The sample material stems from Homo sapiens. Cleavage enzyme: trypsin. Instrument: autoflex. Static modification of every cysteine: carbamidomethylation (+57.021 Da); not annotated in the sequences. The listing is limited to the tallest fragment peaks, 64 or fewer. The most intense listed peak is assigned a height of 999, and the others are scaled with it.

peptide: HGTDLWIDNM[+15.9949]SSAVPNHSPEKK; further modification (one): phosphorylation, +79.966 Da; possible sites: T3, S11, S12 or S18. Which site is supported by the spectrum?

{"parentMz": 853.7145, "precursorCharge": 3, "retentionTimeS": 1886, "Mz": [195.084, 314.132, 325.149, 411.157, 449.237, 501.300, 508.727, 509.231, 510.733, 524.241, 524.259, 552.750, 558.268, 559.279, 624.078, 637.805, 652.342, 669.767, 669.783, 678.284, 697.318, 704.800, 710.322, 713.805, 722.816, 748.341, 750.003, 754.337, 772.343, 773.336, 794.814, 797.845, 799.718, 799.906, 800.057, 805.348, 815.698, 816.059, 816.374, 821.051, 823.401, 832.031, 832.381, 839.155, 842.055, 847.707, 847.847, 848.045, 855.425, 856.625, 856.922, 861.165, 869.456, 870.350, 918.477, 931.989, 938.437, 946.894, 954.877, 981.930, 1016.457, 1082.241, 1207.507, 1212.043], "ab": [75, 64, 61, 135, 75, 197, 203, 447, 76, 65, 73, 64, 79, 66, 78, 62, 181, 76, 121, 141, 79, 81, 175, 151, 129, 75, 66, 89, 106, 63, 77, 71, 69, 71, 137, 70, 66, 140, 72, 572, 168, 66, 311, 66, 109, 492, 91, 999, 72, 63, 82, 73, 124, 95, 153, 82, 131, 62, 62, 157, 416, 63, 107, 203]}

y8(2+) at 508.727, b13(2+) at 722.816 and y8 at 1016.457 can be explained by S18 but not by S12. Judged by y8(2+) at 508.727, b13(2+) at 722.816 and y8 at 1016.457, the fit is to S18 and not to S11. y8(2+) at 508.727, b6 at 710.322 and y8 at 1016.457 can be explained by S18 but not by T3. Position of the modification: S18. Written out: HGTDLWIDNM[+15.9949]SSAVPNHS[+79.9663]PEKK.

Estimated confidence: very high, 99%
Peak assignments:
848.045	prec-17(3+)
821.051	prec-98(3+)
847.707	prec-18(3+)
1016.457	y8
832.381	prec-64(3+)
508.727	y8(2+)
501.300	y4
710.322	b6
823.401	b7
918.477	y8-98
713.805	b13-18(2+)
678.284	b12-18(2+)
411.157	b4
938.437	b8
722.816	b13(2+)
772.343	b14(2+)
754.337	y13(2+)
558.268	y9(2+)
195.084	b2
805.348	y6
524.241	b5